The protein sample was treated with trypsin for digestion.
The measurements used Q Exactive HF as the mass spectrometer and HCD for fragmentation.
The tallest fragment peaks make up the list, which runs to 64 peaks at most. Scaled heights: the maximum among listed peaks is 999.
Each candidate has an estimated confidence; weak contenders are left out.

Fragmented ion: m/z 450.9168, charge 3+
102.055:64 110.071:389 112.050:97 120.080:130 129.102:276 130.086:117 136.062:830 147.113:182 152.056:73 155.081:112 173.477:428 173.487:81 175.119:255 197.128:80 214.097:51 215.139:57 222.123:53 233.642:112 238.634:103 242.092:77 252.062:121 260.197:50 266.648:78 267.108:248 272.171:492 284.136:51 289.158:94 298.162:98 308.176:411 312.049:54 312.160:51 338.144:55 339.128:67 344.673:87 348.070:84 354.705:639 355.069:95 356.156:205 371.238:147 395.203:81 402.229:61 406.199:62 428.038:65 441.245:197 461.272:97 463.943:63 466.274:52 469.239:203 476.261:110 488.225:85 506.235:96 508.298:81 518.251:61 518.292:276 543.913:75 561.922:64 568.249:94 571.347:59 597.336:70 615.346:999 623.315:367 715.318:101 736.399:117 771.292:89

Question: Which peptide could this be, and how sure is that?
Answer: HEKVEIPGSNIK, 99%

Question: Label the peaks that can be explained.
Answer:
147.113  y1
260.197  y2
461.272  y4
518.292  y5
615.346  y6
308.176  y6++
267.108  b2
395.203  b3
623.315  b5
312.160  b5++
736.399  b6
129.102  y1-H2O
130.086  y1-NH3
597.336  y6-H2O
476.261  b4-H2O
238.634  b4-H2O++
356.156  int(PGSN)
469.239  int(PGSNI)
102.055  imm E
110.071  imm H

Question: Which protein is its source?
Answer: Small ribosomal subunit protein uS8 (rpsH, T0BPB2), residues 22 to 33.

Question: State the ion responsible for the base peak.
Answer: That's y6 at m/z 615.346, in other words the last 6 residues (PGSNIK), charge 1+.

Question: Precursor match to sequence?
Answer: By calculation the m/z is 450.9174, which means an error of -1.3 ppm.

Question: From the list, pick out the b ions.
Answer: b2, b3, b5 and b6.